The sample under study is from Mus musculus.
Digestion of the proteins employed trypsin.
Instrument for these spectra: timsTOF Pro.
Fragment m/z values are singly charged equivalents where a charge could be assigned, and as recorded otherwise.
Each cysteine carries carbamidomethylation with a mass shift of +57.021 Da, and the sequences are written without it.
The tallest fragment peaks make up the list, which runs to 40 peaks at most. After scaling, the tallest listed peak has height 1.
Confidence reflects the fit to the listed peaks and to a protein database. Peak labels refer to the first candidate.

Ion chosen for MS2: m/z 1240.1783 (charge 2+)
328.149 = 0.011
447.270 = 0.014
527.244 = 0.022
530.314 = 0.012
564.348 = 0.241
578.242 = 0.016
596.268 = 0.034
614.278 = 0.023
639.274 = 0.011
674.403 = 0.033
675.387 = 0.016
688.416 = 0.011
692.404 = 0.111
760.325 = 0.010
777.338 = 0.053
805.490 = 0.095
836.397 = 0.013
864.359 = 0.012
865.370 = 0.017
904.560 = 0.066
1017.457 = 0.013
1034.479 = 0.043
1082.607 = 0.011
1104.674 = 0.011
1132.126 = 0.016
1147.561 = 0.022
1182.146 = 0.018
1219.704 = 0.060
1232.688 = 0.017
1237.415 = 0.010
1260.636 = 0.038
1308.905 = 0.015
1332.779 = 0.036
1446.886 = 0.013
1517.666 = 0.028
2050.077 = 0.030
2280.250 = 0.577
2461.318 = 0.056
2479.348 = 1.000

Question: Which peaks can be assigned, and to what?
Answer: 328.149: internal PET | 447.270: internal PHVL | 527.244: b5 | 564.348: y5 | 578.242: internal PETSY | 596.268: b6-H2O | 614.278: b6 | 675.387: y6-NH3 | 692.404: y6 | 760.325: b7-NH3 | 777.338: b7 | 805.490: y7 | 864.359: b8 | 904.560: y8 | 1017.457: b10-NH3 | 1034.479: b10 | 1104.674: y10 | 1132.126: y21-NH3++ | 1147.561: b11 | 1219.704: y11 | 1260.636: b12 | 1332.779: y12 | 2280.250: y21 | 2479.348: parent

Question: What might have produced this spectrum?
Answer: AQPETSYSGLLIDSLVLQPHVLV
Probability correct: 99%

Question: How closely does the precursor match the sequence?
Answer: A theoretical m/z of 1240.1758 puts the error at +2.0 ppm.